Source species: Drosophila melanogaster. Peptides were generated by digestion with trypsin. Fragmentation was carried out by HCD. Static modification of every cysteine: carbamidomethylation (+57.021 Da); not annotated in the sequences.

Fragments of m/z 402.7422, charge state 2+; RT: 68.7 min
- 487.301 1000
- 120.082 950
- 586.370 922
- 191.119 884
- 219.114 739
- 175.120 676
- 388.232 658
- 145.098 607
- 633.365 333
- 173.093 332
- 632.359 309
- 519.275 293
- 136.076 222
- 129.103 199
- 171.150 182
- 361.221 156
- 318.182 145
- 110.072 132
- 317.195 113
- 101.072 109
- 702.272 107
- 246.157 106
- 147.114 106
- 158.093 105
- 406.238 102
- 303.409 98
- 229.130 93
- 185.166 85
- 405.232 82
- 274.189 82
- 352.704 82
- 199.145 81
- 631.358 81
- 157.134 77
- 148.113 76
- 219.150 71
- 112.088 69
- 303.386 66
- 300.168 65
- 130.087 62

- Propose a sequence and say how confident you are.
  {"AFVVAAAR": "very strong, 99%"}

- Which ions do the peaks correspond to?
  112.088 R-NH3 immonium | 120.082 F immonium | 158.093 y(1)-NH3 | 171.150 VV-CO internal | 175.120 y(1) | 191.119 a(2) | 199.145 VV internal | 219.114 b(2) | 229.130 y(2)-NH3 | 246.157 y(2) | 300.168 b(3)-H2O | 317.195 y(3) | 318.182 b(3) | 388.232 y(4) | 487.301 y(5) | 586.370 y(6)

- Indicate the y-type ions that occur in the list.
  y1, y2, y3, y4, y5 and y6.

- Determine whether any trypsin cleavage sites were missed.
  None were missed.

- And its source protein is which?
  Large ribosomal subunit protein mL37 (CG6547-RA, B3DNM7), residues 312 to 319 (not unique: other genes encoding it, 1).

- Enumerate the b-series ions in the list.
  b2 and b3.